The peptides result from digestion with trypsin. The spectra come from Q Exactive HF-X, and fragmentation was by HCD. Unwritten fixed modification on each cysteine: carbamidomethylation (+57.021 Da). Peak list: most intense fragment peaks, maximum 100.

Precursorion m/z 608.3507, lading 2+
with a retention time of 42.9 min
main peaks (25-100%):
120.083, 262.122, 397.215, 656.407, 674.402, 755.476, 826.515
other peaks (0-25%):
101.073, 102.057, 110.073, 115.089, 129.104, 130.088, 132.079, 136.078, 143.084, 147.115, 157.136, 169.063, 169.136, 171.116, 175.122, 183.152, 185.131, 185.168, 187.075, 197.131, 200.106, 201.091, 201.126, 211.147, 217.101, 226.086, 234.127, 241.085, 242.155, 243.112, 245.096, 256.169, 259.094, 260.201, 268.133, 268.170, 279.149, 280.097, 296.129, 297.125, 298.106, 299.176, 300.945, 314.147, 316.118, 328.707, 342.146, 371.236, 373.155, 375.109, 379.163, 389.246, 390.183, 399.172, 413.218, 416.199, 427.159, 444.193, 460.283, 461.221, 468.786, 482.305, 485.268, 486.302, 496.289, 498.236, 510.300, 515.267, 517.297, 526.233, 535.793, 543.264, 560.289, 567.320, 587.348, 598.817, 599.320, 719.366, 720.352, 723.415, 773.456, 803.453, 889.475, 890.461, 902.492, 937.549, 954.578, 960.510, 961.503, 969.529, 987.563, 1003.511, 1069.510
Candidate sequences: {"FNQAVPVAEIK": 0.99}
Mods: none | Molecular formula: C56H90N14O16 | Theoretical neutral mass: 1214.6659 Da | Cleavages seen: 8 of 10 | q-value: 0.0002 | Protein: YdhG-like domain-containing protein (BTBSAS_50038, A0A1D2KM97) | Protein positions: 96-106 | Measured neutral mass: 1214.687 Da
Matched peaks: 656.41: y(6); 120.08: imm. F; 262.12: b(2); 826.52: y(8); 397.22: int. PVAE; 755.48: y(7); 101.07: imm. Q; 260.20: y(2); 390.18: b(3); 147.12: y(1); 444.19: b(4)-NH3; 461.22: b(4); 373.16: b(3)-NH3; 245.10: b(2)-NH3; 129.10: y(1)-H2O; 468.79: y(9)-H2O++; 510.30: int. PVAEI; 460.28: y(4); 243.11: int. NQ; 954.58: y(9); 937.55: y(9)-NH3; 200.11: int. QA; 328.71: y(6)++; 268.17: int. AVP; 130.09: y(1)-NH3; 299.18: int. QAV; 197.13: int. VP; 234.13: a(2); 102.06: imm. E; 389.25: y(3); 371.24: y(3)-H2O; 413.22: int. NQAV; 169.14: int. VP-CO; 560.29: b(5); 543.26: b(5)-NH3; 201.09: int. AE; 171.12: int. AV
Looks chimeric with: AALAGLTEDQVK, charge 2, m/z 608.34; its peaks: 143.08: b(2); 256.17: b(3); 719.37: y(6); 889.48: y(8); 960.51: y(9)